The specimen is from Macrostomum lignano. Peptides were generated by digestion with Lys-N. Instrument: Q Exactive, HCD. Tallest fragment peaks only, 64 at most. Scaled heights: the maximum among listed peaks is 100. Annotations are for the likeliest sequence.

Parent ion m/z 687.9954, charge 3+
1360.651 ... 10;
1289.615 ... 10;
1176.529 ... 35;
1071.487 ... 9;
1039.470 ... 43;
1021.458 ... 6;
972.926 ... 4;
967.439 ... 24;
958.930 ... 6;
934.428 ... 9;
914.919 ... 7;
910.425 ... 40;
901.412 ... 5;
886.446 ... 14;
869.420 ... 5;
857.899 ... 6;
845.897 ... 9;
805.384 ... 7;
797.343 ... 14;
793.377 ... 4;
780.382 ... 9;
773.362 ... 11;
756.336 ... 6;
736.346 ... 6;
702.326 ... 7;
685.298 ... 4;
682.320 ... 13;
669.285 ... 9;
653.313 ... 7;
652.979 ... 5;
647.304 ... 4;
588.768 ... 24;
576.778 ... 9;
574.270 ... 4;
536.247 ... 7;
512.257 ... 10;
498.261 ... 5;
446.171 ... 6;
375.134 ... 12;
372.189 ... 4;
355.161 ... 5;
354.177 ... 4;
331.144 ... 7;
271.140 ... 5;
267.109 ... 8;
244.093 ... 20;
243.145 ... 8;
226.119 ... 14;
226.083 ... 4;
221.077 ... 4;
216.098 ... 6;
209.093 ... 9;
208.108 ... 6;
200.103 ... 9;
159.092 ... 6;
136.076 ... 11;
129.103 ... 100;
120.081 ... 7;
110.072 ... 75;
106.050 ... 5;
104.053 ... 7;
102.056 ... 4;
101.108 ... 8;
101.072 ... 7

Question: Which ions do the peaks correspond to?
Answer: Q immonium at 101.072 | a(1) at 101.108 | E immonium at 102.056 | M immonium at 104.053 | y(1) at 106.050 | H immonium at 110.072 | Y immonium at 136.076 | AQ internal at 200.103 | NE-CO internal at 216.098 | y(2) at 221.077 | NE-H2O internal at 226.083 | b(2)-NH3 at 226.119 | b(2) at 243.145 | NE internal at 244.093 | HE internal at 267.109 | AQA internal at 271.140 | MAQ internal at 331.144 | b(3)-H2O at 354.177 | b(3)-NH3 at 355.161 | b(3) at 372.189 | NEM internal at 375.134 | NEMA internal at 446.171 | b(9)^2+ at 512.257 | b(5) at 574.270 | b(10)^2+ at 576.778 | y(9)^2+ at 588.768 | y(5) at 669.285 | parent-NH3^3+ at 682.320 | b(6)-NH3 at 685.298 | b(6) at 702.326 | y(12)-NH3^2+ at 736.346 | b(7)-NH3 at 756.336 | b(7) at 773.362 | y(13)^2+ at 780.382 | y(6) at 797.343 | y(14)^2+ at 845.897 | b(8)-NH3 at 869.420 | b(8) at 886.446 | y(15)-H2O^2+ at 901.412 | y(7) at 910.425 | y(16)-NH3^2+ at 958.930 | y(16)^2+ at 967.439 | y(8)-H2O at 1021.458 | y(8) at 1039.470 | y(9) at 1176.529 | y(10) at 1289.615 | y(11) at 1360.651

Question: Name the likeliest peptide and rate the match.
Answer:
1. KNEMAQALHEIQREYDS 0.99

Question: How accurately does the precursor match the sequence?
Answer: The computed m/z is 687.9935; the error is therefore +2.8 ppm.

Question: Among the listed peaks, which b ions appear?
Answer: b2, b3, b5, b6, b7, b8, b9 and b10.

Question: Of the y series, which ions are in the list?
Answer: y1, y2, y5, y6, y7, y8, y9, y10, y11, y13, y14 and y16.

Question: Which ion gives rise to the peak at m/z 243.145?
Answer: The ion observed at m/z 243.145 is b(2). It represents the first 2 residues (KN), charge 1+.